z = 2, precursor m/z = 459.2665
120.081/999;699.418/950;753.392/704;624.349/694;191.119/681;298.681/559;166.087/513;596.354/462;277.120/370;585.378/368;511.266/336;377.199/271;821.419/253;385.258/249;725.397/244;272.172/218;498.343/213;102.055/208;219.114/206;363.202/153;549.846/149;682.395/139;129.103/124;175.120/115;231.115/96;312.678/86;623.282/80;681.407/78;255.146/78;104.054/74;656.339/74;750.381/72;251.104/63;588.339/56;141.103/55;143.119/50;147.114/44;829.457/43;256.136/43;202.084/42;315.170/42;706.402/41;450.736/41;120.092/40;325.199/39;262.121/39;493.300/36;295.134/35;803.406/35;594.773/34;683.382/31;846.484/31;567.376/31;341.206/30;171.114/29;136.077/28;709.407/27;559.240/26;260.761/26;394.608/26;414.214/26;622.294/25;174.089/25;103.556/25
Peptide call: AFNSLLPR
Match probability: 99%
Mods: none | Precursor mass error: +5.9 ppm | Explained intensity: 44% | Bond coverage: 7 of 7 | Protein match: tRNA pseudouridine synthase A (truA, A0A8S0VVW8) | Protein positions: 80-87 | Observed mass: 916.518 Da | Order not shown by the fragments: none
Ions assigned:
120.081/999 immonium F;699.418/950 y6;753.392/704 unassigned;624.349/694 unassigned;191.119/681 a2;298.681/559 unassigned;166.087/513 unassigned;596.354/462 unassigned;277.120/370 unassigned;585.378/368 y5;511.266/336 unassigned;377.199/271 unassigned;821.419/253 unassigned;385.258/249 y3;725.397/244 b7-H2O;272.172/218 y2;498.343/213 y4;102.055/208 unassigned;219.114/206 b2;363.202/153 unassigned;549.846/149 unassigned;682.395/139 y6-NH3;129.103/124 unassigned;175.120/115 y1;231.115/96 unassigned;312.678/86 unassigned;623.282/80 unassigned;681.407/78 y6-H2O;255.146/78 y2-NH3;104.054/74 unassigned;656.339/74 unassigned;750.381/72 unassigned;251.104/63 unassigned;588.339/56 unassigned;141.103/55 unassigned;143.119/50 unassigned;147.114/44 unassigned;829.457/43 y7-NH3;256.136/43 unassigned;202.084/42 NS internal;315.170/42 NSL internal;706.402/41 unassigned;450.736/41 unassigned;120.092/40 unassigned;325.199/39 unassigned;262.121/39 FN internal;493.300/36 unassigned;295.134/35 unassigned;803.406/35 unassigned;594.773/34 unassigned;683.382/31 unassigned;846.484/31 y7;567.376/31 unassigned;341.206/30 y6-H2O 2+;171.114/29 unassigned;136.077/28 unassigned;709.407/27 unassigned;559.240/26 unassigned;260.761/26 unassigned;394.608/26 unassigned;414.214/26 unassigned;622.294/25 unassigned;174.089/25 NS-CO internal;103.556/25 unassigned

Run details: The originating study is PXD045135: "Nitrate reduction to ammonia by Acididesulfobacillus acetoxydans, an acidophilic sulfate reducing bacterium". Sample origin: Acididesulfobacillus acetoxydans. Sample conditions: strain: DSM 29876; material: cells; medium: anoxic basal medium with glycerol and yeast extract; time: mid-exponential phase; treatment: nitrate as electron acceptor (20 mM nitrate). Protease for the digest: trypsin. Instrument = Orbitrap Exploris 480; fragmentation = HCD.